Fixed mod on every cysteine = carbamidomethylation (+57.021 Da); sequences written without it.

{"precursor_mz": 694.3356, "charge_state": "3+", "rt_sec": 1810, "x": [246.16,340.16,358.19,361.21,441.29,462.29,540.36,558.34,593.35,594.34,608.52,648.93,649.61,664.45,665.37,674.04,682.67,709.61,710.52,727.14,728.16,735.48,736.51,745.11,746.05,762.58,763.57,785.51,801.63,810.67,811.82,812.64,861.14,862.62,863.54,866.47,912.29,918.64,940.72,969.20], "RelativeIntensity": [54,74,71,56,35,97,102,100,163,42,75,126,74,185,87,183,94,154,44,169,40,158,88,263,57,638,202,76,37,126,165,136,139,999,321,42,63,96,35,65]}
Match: GSGGVTVARPEGFMAAMTDAR
Posterior probability: 99%
Mods: none
Molecular formula: C86H141N27O29S2
Calculated mass: 2079.9830 Da
Mass error: +0.9 ppm
Share of listed intensity explained: 82%
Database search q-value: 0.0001
Order not fixed by the main ion series: G1-S2, P10-F13, A20-R21
Assigned peaks: 246.16: y2; 361.21: y3; 462.29: y4; 593.35: y5; 664.45: y6; 735.48: y7; 866.47: y8; 648.93: y12(2+); 727.14: y13(2+); 762.58: y14(2+); 811.82: y15(2+); 862.62: y16(2+); 912.29: y17(2+); 940.72: y18(2+); 969.20: y19(2+); 358.19: b5; 558.34: b7; 785.51: b9; 674.04: b14(2+); 709.61: b15(2+); 745.11: b16(2+); 810.67: b17(2+); 861.14: b18(2+); 918.64: b19(2+); 340.16: b5-H2O; 441.29: b6-H2O; 540.36: b7-H2O; 801.63: b17-H2O(2+); 594.34: y5 M+1; 665.37: y6 M+1; 736.51: y7 M+1

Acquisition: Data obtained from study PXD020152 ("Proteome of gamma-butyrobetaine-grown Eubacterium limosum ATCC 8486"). The material is from Eubacterium limosum. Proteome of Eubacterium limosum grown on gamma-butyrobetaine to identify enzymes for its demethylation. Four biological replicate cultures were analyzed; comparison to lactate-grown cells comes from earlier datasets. Recorded for this sample: strain: ATCC 8486; genome: CP019962.1; material: cells; treatment: gamma-butyrobetaine as growth substrate; dose: 50 mM; medium: defined anaerobic low salt medium. Enzyme: trypsin. Measured on Orbitrap Fusion. Low-resolution MS/MS; allow 0.5 m/z on fragment masses.